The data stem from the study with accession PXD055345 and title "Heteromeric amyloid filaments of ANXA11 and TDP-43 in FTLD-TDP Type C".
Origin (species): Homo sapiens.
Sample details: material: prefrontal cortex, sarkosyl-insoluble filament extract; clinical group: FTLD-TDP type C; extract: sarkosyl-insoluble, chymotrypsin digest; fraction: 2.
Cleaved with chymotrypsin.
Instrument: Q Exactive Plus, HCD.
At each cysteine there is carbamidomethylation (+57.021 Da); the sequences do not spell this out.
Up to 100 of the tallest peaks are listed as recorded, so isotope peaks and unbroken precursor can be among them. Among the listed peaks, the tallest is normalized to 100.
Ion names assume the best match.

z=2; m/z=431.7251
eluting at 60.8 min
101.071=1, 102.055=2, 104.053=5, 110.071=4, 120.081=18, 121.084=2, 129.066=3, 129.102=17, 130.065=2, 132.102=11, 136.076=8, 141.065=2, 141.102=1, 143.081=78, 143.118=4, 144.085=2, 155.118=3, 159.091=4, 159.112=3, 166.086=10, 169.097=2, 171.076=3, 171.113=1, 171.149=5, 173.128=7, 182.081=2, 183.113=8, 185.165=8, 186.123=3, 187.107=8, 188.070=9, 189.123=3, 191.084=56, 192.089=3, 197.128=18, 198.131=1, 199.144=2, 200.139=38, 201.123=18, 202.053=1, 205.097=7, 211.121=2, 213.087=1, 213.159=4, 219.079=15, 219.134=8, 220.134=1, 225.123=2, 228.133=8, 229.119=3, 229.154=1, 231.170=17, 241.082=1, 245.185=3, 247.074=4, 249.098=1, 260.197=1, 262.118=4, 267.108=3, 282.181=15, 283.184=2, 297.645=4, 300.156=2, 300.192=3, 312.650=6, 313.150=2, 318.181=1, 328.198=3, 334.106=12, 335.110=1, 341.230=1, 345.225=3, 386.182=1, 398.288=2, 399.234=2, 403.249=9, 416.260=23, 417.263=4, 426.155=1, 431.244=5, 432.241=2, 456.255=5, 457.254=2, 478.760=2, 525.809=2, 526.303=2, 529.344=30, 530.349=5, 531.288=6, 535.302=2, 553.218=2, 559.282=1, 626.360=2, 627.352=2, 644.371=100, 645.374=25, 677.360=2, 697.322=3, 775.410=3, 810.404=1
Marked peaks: 132.102 [y_1] | 189.123 [y_2] | 345.225 [y_3] | 416.260 [y_4] | 529.344 [y_5] | 644.371 [y_6] | 775.410 [y_7] | 219.079 [b_2] | 334.106 [b_3] | 171.113 [y_2-H2O] | 328.198 [y_3-NH3] | 399.234 [y_4-NH3] | 626.360 [y_6-H2O] | 191.084 [a_2] | 300.156 [internal DIA] | 341.230 [internal IAR] | 456.255 [internal DIAR] | 104.053 [immonium M] | 192.089 [a_2 isotope] | 335.110 [b_3 isotope] | 417.263 [y_4 isotope] | 457.254 [internal DIAR isotope] | 530.349 [y_5 isotope] | 645.374 [y_6 isotope]
Suggested sequence: SMDIARGL
Estimated probability: 0.99
Modified residues: none
Formula: C35H63N11O12S
Theoretical neutral mass: 861.4378 Da
Bond coverage: 7 of 7
Specificity: one end was not made by the enzyme
Order taken from the database: none